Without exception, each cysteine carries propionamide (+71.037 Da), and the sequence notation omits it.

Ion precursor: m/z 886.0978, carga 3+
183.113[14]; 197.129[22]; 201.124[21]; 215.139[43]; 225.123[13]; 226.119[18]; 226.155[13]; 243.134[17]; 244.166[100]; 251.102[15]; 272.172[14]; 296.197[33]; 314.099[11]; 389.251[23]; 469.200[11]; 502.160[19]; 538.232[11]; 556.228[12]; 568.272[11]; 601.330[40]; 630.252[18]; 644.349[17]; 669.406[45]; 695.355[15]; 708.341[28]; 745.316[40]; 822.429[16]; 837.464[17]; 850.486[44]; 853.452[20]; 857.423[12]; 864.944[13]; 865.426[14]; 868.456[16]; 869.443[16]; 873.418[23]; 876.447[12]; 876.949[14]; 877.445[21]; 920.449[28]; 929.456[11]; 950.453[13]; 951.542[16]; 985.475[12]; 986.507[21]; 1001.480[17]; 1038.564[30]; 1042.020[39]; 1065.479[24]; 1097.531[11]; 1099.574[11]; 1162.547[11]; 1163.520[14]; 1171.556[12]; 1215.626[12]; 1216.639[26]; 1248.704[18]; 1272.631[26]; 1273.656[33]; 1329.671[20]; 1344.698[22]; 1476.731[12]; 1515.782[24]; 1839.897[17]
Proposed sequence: ELEDSPQENVSVTEIIKPCDDPK - 0.99
Calculated mass: 2655.2585 Da
Share of listed intensity explained: 37%
Backbone bonds with an ion: 11 of 22
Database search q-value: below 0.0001
Taxon: Homo sapiens
Measured neutral mass: 2655.272 Da
Fragment assignments: 244.166 = y2 | 215.139 = a2 | 745.316 = y6 | 1042.020 = y18++ | 920.449 = y16-H2O++ | 1515.782 = y13 | 873.418 = y7 | 986.507 = y8 | 1329.671 = y11 | 502.160 = internal PCDD | 630.252 = y5-H2O | 243.134 = b2 | 1839.897 = y16-H2O | 225.123 = b2-H2O | 226.155 = y2-H2O | 864.944 = y15++ | 556.228 = b5-H2O | 1099.574 = y9 | 568.272 = internal PQENV | 469.200 = b4-H2O | 929.456 = y16++

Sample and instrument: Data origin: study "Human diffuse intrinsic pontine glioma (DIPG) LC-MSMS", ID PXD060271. Organism of origin: Homo sapiens. Digestion was done with trypsin. Fragmentation by HCD; spectra measured on Q Exactive HF.